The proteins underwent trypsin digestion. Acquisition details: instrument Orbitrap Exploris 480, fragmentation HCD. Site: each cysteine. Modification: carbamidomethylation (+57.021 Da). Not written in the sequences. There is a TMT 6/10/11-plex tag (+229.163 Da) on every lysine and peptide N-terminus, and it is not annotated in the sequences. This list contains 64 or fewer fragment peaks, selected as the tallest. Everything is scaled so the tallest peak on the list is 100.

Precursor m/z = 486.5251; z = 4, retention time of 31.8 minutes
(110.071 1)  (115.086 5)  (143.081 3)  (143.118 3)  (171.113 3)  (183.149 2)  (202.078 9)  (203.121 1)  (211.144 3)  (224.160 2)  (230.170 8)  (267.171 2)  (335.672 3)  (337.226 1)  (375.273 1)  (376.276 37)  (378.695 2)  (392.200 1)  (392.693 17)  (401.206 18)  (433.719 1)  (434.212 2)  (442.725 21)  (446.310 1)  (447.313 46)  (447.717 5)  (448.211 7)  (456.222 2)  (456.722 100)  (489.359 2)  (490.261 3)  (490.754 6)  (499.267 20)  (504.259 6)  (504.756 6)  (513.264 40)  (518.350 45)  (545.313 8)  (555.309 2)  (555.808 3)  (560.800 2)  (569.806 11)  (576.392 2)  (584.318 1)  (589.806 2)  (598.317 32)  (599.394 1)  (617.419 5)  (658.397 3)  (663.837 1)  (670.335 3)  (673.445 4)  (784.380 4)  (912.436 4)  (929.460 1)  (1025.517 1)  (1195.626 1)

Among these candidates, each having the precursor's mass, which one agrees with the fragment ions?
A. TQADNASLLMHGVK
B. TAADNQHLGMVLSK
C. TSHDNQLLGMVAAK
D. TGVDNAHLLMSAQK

TSHDNQLLGMVAAK, choice C. Matching b and y ions: 1 for A, 2 for B, 18 for C and 1 for D.

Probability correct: 99%
Peak labels:
ion	m/z
H immonium	110.071
int. AA-CO	115.086
int. AA	143.081
int. LG-CO	143.118
int. LG	171.113
y2²⁺	224.160
intact tag	230.170
b4²⁺	335.672
y1	376.276
b5²⁺	392.693
y2	447.313
b6-H2O²⁺	447.717
b6-NH3²⁺	448.211
b6²⁺	456.722
b7-H2O²⁺	504.259
b7-NH3²⁺	504.756
b7²⁺	513.264
y3	518.350
b3	555.309
b8-H2O²⁺	560.800
b8²⁺	569.806
b9-NH3²⁺	589.806
b9²⁺	598.317
y4	617.419
b10²⁺	663.837
b4	670.335
b5	784.380
b6	912.436
b7	1025.517
b9	1195.626